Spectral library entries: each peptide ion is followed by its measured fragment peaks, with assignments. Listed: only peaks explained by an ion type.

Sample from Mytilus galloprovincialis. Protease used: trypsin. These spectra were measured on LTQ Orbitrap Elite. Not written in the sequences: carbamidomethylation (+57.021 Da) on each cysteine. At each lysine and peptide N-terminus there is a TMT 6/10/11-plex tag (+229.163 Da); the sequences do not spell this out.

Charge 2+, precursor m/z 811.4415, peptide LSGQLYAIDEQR
m/z 1279.621, intensità 0.50 [y11] / m/z 1190.655, intensità 0.15 [b9] / m/z 1007.517, intensità 0.16 [y8] / m/z 962.550, intensità 0.24 [b7] / m/z 891.509, intensità 0.23 [b6] / m/z 728.448, intensità 0.42 [b5] / m/z 615.366, intensità 0.34 [b4] / m/z 432.219, intensità 0.33 [y3] / m/z 343.253, intensità 0.13 [b1] / m/z 315.259, intensità 0.15 [a1]
m/z 303.178, intensità 0.22 [y2] / m/z 286.151, intensità 0.10 [y2-NH3] / m/z 230.170, intensità 1.00 [whole tag] / m/z 175.119, intensità 0.18 [y1] / m/z 136.076, intensità 0.27 [Y immonium] / m/z 112.087, intensità 0.10 [R-NH3 immonium] / m/z 101.071, intensità 0.13 [Q immonium]
Confidence in the match: firm

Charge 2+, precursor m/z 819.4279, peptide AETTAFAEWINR
m/z 1337.654, intensità 0.67 [y11] / m/z 1208.609, intensità 0.45 [y10] / m/z 1107.555, intensità 0.43 [y9] / m/z 1050.534, intensità 1.00 [b8] / m/z 1006.505, intensità 0.27 [y8] / m/z 935.469, intensità 0.16 [y7] / m/z 921.489, intensità 0.40 [b7] / m/z 850.453, intensità 0.72 [b6] / m/z 788.407, intensità 0.19 [y6] / m/z 703.381, intensità 0.72 [b5]
m/z 675.388, intensità 0.17 [a5] / m/z 632.347, intensità 0.34 [b4] / m/z 614.335, intensità 0.20 [b4-H2O] / m/z 588.324, intensità 0.34 [y4] / m/z 531.297, intensità 0.28 [b3] / m/z 430.250, intensità 0.19 [b2] / m/z 402.254, intensità 0.18 [a2] / m/z 301.207, intensità 0.30 [b1] / m/z 273.212, intensità 0.29 [a1] / m/z 272.135, intensità 0.19 [y2-NH3]
m/z 230.170, intensità 0.78 [whole tag] / m/z 175.119, intensità 0.46 [y1] / m/z 159.092, intensità 0.70 [W immonium] / m/z 158.093, intensità 0.13 [y1-NH3] / m/z 120.081, intensità 0.26 [F immonium]
Confidence in the match: firm

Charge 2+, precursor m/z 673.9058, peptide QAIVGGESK
m/z 1346.802, intensità 0.67 [precursor] / m/z 989.582, intensità 0.34 [y8] / m/z 971.526, intensità 0.05 [b8] / m/z 918.543, intensità 0.21 [y7] / m/z 884.501, intensità 0.11 [b7] / m/z 805.460, intensità 0.55 [y6] / m/z 755.461, intensità 0.07 [b6] / m/z 706.392, intensità 0.59 [y5] / m/z 698.438, intensità 0.08 [b5] / m/z 665.384, intensità 0.02 [precursor-NH3++]
m/z 649.371, intensità 0.13 [y4] / m/z 641.417, intensità 0.26 [b4] / m/z 613.419, intensità 0.04 [a4] / m/z 592.350, intensità 0.06 [y3] / m/z 542.348, intensità 0.62 [b3] / m/z 514.354, intensità 0.17 [a3] / m/z 463.307, intensità 0.20 [y2] / m/z 429.265, intensità 0.68 [b2] / m/z 401.271, intensità 0.14 [a2] / m/z 376.275, intensità 0.20 [y1]
m/z 358.228, intensità 0.52 [b1] / m/z 330.233, intensità 0.22 [a1] / m/z 230.170, intensità 1.00 [whole tag]
Confidence in the match: firm

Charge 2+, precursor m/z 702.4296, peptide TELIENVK
m/z 1403.848, intensità 0.13 [precursor] / m/z 1073.639, intensità 0.14 [y7] / m/z 1028.584, intensità 0.15 [b7] / m/z 1000.584, intensità 0.06 [a7] / m/z 944.599, intensità 0.26 [y6] / m/z 929.514, intensità 0.45 [b6] / m/z 831.513, intensità 0.28 [y5] / m/z 815.473, intensità 0.47 [b5] / m/z 787.474, intensità 0.04 [a5] / m/z 718.430, intensità 0.29 [y4]
m/z 700.414, intensità 0.05 [y4-H2O] / m/z 686.428, intensità 0.36 [b4] / m/z 658.437, intensità 0.09 [a4] / m/z 589.387, intensità 0.27 [y3] / m/z 573.345, intensità 0.62 [b3] / m/z 545.350, intensità 0.21 [a3] / m/z 475.345, intensità 0.15 [y2] / m/z 460.261, intensità 0.58 [b2] / m/z 432.267, intensità 0.13 [a2] / m/z 376.277, intensità 0.42 [y1]
m/z 331.218, intensità 0.15 [b1] / m/z 303.224, intensità 0.15 [a1] / m/z 230.170, intensità 1.00 [whole tag]
Confidence in the match: firm